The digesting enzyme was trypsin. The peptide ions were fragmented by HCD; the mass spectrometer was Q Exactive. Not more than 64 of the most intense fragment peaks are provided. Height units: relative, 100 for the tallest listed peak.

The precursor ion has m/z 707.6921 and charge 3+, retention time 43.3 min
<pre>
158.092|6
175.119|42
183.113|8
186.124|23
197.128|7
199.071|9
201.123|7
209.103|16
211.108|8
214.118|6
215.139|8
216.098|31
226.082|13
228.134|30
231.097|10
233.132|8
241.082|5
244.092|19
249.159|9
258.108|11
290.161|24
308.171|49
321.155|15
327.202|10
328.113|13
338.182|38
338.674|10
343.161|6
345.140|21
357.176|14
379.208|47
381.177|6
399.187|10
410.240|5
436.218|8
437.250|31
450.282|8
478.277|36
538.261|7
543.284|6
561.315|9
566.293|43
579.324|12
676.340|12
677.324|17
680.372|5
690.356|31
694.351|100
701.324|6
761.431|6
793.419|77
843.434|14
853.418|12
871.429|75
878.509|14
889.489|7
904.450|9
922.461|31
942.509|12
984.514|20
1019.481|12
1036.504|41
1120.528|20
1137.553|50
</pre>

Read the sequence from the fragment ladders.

Precursor m/z 707.6921 at 3+ works out to 2120.054 Da neutral mass.

Stepping through the y ions from the C-terminus, beginning from water plus a proton (19.018):
y1 175.119: +156.101 = R
y2 338.182: +163.063 = Y
y3 437.250: +99.068 = V
y4 566.293: +129.043 = E
y5 694.351: +128.058 = Q
y6 793.419: +99.068 = V
y7 922.461: +129.042 = E
y8 1036.504: +114.043 = N
y9 1137.553: +101.049 = T
MH+ - last y ion: 983.51 = a stretch of undetermined residues

With a proton (1.007) as the starting point, the b ladder from the N-terminus reads:
b? 308.171: +307.164 = a stretch of undetermined residues
b? 379.208: +71.037 = A
b? 478.277: +99.069 = V
b? 579.324: +101.047 = T
b? 871.429: +292.105 = a gap that could be E + Y
b? 984.514: +113.085 = L/I

So far the sequence reads [307.164 Da]AVT[292.105 Da]LTNEVQEVYR, with masses in place of the unread parts. L is written for L/I.

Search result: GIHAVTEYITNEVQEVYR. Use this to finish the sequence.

307.164 Da is GIH, whose residues add up to 307.164.
292.105 Da is EY, whose residues add up to 292.106.
The whole peptide comes to 2120.054 Da, against 2120.054 measured.

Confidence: high
Peak assignments:
ion	m/z
y1-NH3	158.092
y1	175.119
int(VT-H2O)	183.113
int(IT-H2O)	197.128
int(VT)	201.123
int(HA)	209.103
int(IT)	215.139
int(TN)	216.098
int(NE-H2O)	226.082
int(VQ)	228.134
int(TE)	231.097
int(NE)	244.092
int(QE)	258.108
b3	308.171
y2-NH3	321.155
y2	338.182
y5-H2O++	338.674
int(NEV)	343.161
int(TNE)	345.140
int(EVQ)	357.176
b4	379.208
b8++	436.218
y3	437.250
a5	450.282
b5	478.277
b10++	543.284
b6-H2O	561.315
y4	566.293
b6	579.324
y5-H2O	676.340
y5-NH3	677.324
b7-H2O	690.356
y5	694.351
y6	793.419
a8	843.434
b8-H2O	853.418
b8	871.429
y7-H2O	904.450
y7	922.461
b9	984.514
y8-NH3	1019.481
y8	1036.504
y9-NH3	1120.528
y9	1137.553